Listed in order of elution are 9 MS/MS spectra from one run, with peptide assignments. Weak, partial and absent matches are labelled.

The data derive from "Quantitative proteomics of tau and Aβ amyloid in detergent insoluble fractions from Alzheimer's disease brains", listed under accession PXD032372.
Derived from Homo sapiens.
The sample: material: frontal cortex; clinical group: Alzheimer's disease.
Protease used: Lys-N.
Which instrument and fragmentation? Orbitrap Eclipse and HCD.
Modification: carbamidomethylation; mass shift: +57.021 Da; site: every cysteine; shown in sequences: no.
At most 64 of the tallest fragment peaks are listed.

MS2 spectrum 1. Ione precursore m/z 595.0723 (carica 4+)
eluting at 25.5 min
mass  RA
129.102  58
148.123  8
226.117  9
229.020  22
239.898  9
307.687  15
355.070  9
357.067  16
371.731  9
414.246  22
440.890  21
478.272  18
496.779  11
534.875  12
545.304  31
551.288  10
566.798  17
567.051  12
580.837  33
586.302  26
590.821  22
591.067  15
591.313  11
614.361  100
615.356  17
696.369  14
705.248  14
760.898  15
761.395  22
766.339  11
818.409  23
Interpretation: KRRGTLDQPPNQEDKPGARTL, very likely, 90%
Modifications: none
Elemental formula: C99H169N35O33
Theoretical neutral mass: 2376.2622 Da
Precursor mass error: -0.9 ppm
Order not fixed by the main ion series: K1-D7, P9-Q12, P16-L21
Annotation:
226.117  internal PGA
307.687  y6++
371.731  y7++
414.246  b7++
478.272  b8++
590.821  precursor-NH3++++
591.067  precursor-NH3++++ iso1
591.313  precursor-NH3++++ iso2
614.361  y6
696.369  b12++
760.898  b13++
761.395  b13++ iso1
818.409  b14++

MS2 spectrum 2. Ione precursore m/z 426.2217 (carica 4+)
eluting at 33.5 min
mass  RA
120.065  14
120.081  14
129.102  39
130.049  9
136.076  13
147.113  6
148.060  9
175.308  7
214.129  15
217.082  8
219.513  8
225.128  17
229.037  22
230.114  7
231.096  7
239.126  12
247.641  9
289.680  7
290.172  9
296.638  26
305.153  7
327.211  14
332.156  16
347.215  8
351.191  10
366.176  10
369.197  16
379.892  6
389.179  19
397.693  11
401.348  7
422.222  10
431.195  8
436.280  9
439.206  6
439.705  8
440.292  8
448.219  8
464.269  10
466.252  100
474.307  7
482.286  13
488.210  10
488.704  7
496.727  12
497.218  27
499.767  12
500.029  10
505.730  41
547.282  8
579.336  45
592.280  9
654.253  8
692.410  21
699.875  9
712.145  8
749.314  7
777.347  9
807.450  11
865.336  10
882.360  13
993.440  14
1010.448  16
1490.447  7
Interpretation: KDLHDANTDLIGRHP, near certain, 99%
Modifications: none
Elemental formula: C72H116N24O24
Theoretical neutral mass: 1700.8594 Da
Precursor mass error: -1.0 ppm
Order not fixed by the main ion series: K1-H4, A6-N7, G12-P15
Annotation:
214.129  internal GR
217.082  internal TD
239.126  b4-NH3++
247.641  b4++
290.172  y5++
296.638  b5-NH3++
305.153  b5++
332.156  b6-NH3++
351.191  internal GRH
366.176  internal DLH
389.179  b7-NH3++
397.693  b7++
439.206  b8-H2O++
439.705  b8-NH3++
448.219  b8++
464.269  internal IGRH
466.252  y4
496.727  b9-H2O++
497.218  b9-NH3++
505.730  b9++
547.282  y10++
579.336  y5
592.280  b5-NH3
692.410  y6
777.347  b7-NH3
807.450  y7
993.440  b9-NH3
1010.448  b9

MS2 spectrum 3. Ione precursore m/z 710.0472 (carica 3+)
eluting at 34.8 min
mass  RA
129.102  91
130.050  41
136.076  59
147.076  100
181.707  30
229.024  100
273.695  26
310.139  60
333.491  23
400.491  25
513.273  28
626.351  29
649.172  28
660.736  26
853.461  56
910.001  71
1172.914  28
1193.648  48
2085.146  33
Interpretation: KTLEHKEVVEPKDTAIYQ, toss-up, 60%
Annotation:
130.050  y1-NH3
136.076  imm. Y
147.076  y1
310.139  y2
626.351  internal PKDTAI
853.461  b15++
910.001  b16++
1193.648  b10

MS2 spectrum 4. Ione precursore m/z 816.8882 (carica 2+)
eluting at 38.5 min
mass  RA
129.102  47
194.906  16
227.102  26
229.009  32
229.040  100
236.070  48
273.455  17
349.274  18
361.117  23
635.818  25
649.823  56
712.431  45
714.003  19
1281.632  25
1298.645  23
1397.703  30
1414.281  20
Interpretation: KAVGDKLPECEAVCG, toss-up, 60%
Annotation:
236.070  y2
361.117  internal CEA
649.823  b12++
712.431  b7
1281.632  b12-NH3
1298.645  b12
1397.703  b13

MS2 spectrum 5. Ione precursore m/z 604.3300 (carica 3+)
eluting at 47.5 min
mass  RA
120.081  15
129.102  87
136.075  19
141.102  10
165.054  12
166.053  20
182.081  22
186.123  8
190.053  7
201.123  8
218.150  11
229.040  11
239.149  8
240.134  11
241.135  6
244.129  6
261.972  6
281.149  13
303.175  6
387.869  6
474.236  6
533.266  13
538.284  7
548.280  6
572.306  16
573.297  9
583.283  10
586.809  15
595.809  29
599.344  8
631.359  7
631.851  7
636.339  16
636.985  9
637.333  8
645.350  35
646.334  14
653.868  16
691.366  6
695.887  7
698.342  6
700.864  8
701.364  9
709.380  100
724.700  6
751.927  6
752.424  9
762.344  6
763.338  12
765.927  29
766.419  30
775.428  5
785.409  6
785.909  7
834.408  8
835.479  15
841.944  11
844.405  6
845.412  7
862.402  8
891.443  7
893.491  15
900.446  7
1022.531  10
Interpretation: KDNIKHVPGGGSVQIVY, near certain, 99%
Modifications: none
Elemental formula: C81H131N23O24
Theoretical neutral mass: 1809.9737 Da
Precursor mass error: -3.1 ppm
Order not fixed by the main ion series: N3-K5, H6-V7, P8-S12
Annotation:
136.075  imm. Y
182.081  y1
244.129  b2
281.149  y2
586.809  b12-H2O++
595.809  b12++
599.344  b5
636.339  b13-H2O++
645.350  b13++
691.366  y6-NH3
700.864  b14-NH3++
701.364  b14-NH3++ iso1
709.380  b14++
765.927  b15++
775.428  y15-H2O++
835.479  b7
841.944  y16++

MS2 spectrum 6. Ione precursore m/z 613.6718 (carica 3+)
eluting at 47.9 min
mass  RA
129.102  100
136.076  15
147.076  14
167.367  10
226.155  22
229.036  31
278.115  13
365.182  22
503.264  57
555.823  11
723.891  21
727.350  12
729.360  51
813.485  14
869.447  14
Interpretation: KITIKNDPSLPEPKCV, very likely, 90%
Modifications: only the fixed ones
Elemental formula: C81H139N21O25S
Theoretical neutral mass: 1837.9972 Da
Precursor mass error: -2.0 ppm
Order not fixed by the main ion series: K1-D7, P8-L10, P11-E12, P13-K14, C15-V16
Annotation:
226.155  internal PK
278.115  y2
365.182  y6++
503.264  y4
555.823  b10++
729.360  y6
813.485  b7

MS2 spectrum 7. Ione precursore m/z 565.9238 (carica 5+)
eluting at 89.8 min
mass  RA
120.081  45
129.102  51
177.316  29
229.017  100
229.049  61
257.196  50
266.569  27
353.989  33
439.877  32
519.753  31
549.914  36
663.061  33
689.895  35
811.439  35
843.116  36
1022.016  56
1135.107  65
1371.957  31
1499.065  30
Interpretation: KKPIPRISQAEEEDQQLLGHLLLVA, toss-up, 60%
Annotation:
129.102  b2++
257.196  b2
811.439  b14++

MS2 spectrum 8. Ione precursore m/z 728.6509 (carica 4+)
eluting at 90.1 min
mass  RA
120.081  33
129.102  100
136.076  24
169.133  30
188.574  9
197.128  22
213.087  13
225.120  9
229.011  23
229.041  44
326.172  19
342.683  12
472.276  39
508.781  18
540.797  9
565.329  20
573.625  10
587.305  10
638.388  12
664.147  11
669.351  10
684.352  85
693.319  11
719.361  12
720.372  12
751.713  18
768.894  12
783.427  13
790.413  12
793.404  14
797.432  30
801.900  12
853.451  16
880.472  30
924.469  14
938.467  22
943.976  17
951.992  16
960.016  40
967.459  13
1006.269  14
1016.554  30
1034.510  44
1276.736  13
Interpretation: KEPALNEANLSNLKAPLDIPVPDPVKE, very likely, 90%
Modifications: none
Elemental formula: C130H215N33O42
Theoretical neutral mass: 2910.5702 Da
Precursor mass error: +1.5 ppm
Order not fixed by the main ion series: K1-A8, N9-L10, S11-A15, P16-D18, P24-E27
Annotation:
326.172  internal PLD
342.683  y6++
472.276  y4
540.797  b10++
587.305  y5
684.352  y6
783.427  y7
797.432  b15++
853.451  b8
880.472  y8
960.016  b18++
1016.554  b19++

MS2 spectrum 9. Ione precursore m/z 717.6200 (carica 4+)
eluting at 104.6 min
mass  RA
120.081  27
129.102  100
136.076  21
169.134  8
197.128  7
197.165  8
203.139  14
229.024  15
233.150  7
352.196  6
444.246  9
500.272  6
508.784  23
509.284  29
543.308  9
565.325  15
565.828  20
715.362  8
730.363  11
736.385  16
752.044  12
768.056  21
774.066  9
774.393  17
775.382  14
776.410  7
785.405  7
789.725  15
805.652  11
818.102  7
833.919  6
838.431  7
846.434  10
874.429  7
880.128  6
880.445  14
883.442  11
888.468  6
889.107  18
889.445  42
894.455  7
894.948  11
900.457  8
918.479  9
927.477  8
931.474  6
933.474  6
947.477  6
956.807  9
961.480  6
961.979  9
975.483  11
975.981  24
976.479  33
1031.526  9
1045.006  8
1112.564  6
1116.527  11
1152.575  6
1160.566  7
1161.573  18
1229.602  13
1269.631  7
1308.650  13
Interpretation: KSLDVNQDSELKFNEYWRLIGELA, very likely, 90%
Modifications: none
Elemental formula: C129H199N33O41
Theoretical neutral mass: 2866.4501 Da
Precursor mass error: +0.3 ppm
Order not fixed by the main ion series: K1-D4, N6-Q7, S9-E10, K12-E15, Y16-E22, L23-A24
Annotation:
120.081  imm. F
136.076  imm. Y
203.139  y2
444.246  b4
543.308  b5
785.405  b7
874.429  b15++
889.107  b22+++
889.445  b22+++ iso1
900.457  b8
1116.527  b10
1229.602  b11